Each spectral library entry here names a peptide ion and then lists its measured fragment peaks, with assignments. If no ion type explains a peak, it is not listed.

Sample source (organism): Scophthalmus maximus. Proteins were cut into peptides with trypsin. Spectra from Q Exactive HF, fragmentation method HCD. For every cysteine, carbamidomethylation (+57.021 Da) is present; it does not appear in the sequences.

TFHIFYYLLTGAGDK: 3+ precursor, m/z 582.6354
110.071, 11 = imm. H; 120.081, 11 = imm. F; 129.102, 15 = y1-18; 130.086, 8 = y1-17;
136.076, 100 = imm. Y; 147.113, 19 = y1; 187.144, 38 = int(LT-28); 215.139, 9 = int(LT);
254.150, 7 = int(LTG-18); 262.139, 6 = y2; 272.161, 10 = int(LTG); 319.160, 17 = y3;
386.183, 17 = b3; 390.199, 8 = y4; 447.220, 49 = y5; 499.266, 15 = b4;
530.256, 7 = y6-18; 548.266, 89 = y6; 643.342, 11 = y7-18; 646.333, 21 = b5;
661.352, 69 = y7; 756.424, 7 = y8-18; 774.437, 25 = y8; 781.401, 7 = a6;
809.399, 37 = b6; 937.492, 5 = y9; 944.468, 9 = a7; 972.461, 46 = b7;
1085.548, 17 = b8
Estimated confidence: 99%

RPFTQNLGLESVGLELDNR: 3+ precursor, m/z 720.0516
120.081, 42 = imm. F; 175.120, 19 = y1; 289.161, 20 = y2; 429.238, 12 = b7(2+);
457.746, 13 = b8(2+); 613.317, 22 = b5-17; 613.827, 10 = y11-18(2+); 622.318, 17 = b11(2+);
646.316, 38 = y5; 744.374, 11 = b6; 759.390, 19 = y6; 816.420, 100 = y7;
857.454, 19 = b7; 914.485, 49 = b8; 915.477, 38 = y8; 1002.519, 24 = y9;
1027.570, 19 = b9; 1225.643, 12 = b11-18; 1226.629, 13 = b11-17
Estimated confidence: 90%

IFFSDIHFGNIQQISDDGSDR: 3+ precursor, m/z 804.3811
110.071, 9 = imm. H; 120.081, 70 = imm. F; 175.119, 18 = y1; 233.165, 95 = a2;
242.150, 5 = int(IQ); 257.124, 6 = int(QQ); 261.160, 56 = b2; 434.200, 27 = y4;
487.713, 5 = y9-18(2+); 549.227, 22 = y5; 551.742, 7 = y10-18(2+); 589.785, 6 = b10(2+);
664.251, 18 = y6; 710.354, 6 = b12(2+); 751.285, 100 = y7; 774.385, 6 = b13(2+);
844.885, 14 = y15(2+); 864.369, 51 = y8; 901.433, 14 = y16(2+); 958.944, 6 = y17(2+);
974.423, 6 = y9-18; 975.403, 15 = y9-17; 992.429, 40 = y9; 1002.460, 15 = y18(2+);
1007.499, 5 = b8; 1067.485, 18 = y19-17(2+); 1075.999, 52 = y19(2+); 1103.457, 9 = y10-17;
1120.488, 17 = y10; 1149.533, 16 = y20(2+); 1178.562, 21 = b10; 1291.647, 17 = b11;
1404.639, 14 = y13; 1419.705, 13 = b12; 1547.754, 4 = b13; 1551.706, 13 = y14
Estimated confidence: 99%

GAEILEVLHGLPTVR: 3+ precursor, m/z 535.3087
110.071, 23 = imm. H; 129.066, 85 = b2; 173.129, 38 = int(TV-28); 175.119, 16 = y1;
185.165, 41 = int(VL-28); 199.181, 14 = int(IL-28); 201.124, 18 = int(TV); 213.160, 23 = int(VL);
215.139, 22 = int(EI-28); 227.176, 12 = int(IL); 229.119, 9 = int(EV); 230.114, 8 = a3;
243.134, 33 = int(EI); 258.108, 59 = b3; 308.170, 4 = int(LHG); 342.203, 18 = int(LEV);
356.221, 12 = int(EIL); 371.194, 9 = b4; 390.230, 53 = y7(2+); 446.773, 24 = y8(2+);
472.289, 39 = y4; 496.304, 34 = y9(2+); 551.823, 12 = y10-18(2+); 560.828, 47 = y10(2+);
585.374, 7 = y5; 617.370, 100 = y11(2+); 642.393, 80 = y6; 673.912, 44 = y12(2+);
729.427, 13 = y13-18(2+); 738.436, 26 = y13(2+); 779.451, 61 = y7; 892.535, 33 = y8;
991.606, 10 = y9; 1120.653, 9 = y10
Estimated confidence: 99%

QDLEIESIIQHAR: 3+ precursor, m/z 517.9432
110.071, 18 = imm. H; 175.119, 31 = y1; 244.093, 20 = b2; 246.156, 14 = y2;
312.683, 18 = y5(2+); 340.150, 18 = b3-17; 383.216, 40 = y3; 412.740, 28 = y7(2+);
468.256, 25 = y8-18(2+); 469.195, 14 = b4-17; 477.264, 21 = y8(2+); 511.274, 92 = y4;
511.940, 26 = parent-18(3+); 533.806, 34 = y9(2+); 581.289, 18 = b5-18; 589.323, 27 = y10-18(2+);
624.356, 100 = y5; 737.441, 20 = y6; 797.370, 23 = b7-18; 824.476, 55 = y7;
953.516, 46 = y8
Estimated confidence: 99%